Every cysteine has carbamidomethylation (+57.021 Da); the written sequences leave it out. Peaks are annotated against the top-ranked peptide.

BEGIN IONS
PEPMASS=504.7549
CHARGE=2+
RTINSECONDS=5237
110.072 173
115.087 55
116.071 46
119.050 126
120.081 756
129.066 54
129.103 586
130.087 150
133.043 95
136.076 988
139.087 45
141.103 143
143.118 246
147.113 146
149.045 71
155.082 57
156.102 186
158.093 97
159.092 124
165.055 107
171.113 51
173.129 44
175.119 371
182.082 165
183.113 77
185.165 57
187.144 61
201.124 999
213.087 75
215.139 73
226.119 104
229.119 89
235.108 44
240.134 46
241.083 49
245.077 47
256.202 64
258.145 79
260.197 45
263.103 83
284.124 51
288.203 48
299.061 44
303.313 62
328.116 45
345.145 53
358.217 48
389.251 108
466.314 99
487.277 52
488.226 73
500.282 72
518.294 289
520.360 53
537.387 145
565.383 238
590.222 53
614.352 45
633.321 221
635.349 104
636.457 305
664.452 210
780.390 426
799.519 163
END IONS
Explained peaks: y1 +R (175.119), y2 +L (288.203), y3 +T (389.251), y4 +E (518.294), y5 +D (633.321), y6 +F (780.390), b2 +DI (229.119), y1-NH3 (158.093), y4-H2O (500.282), a2 (201.124), immonium F (120.081)
Sequence: DIFDETLR
Est. probability: 99%
Mods: none; Elemental formula: C44H69N11O16; Calculated mass: 1007.4924 Da; Precursor error: +2.8 ppm; Matched intensity: 35%; Bonds covered: 6 of 7; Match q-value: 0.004; Protein match: Coiled-coil domain-containing protein 39 (Ccdc39, Q9D5Y1); Stretches of unproven order: D1-I2

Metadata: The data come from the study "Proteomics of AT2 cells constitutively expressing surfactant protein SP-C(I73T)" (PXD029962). Sample source (organism): Mus musculus. Proteomic comparison of isolated lung alveolar type 2 cells from postnatal day 21 mice. Mice carry the surfactant protein C I73T knock-in mutation, with or without AT2-specific Emc3 deletion, and are compared with controls. The aim is to see how Emc3 loss changes the proteome altered by the mutation. Sample details: strain: C57BL/6J; material: isolated lung alveolar type 2 cells; genotype: Sftpc I73T knock-in (I73T/CreERT). Digested with trypsin. Run on Q Exactive HF, fragmented with HCD.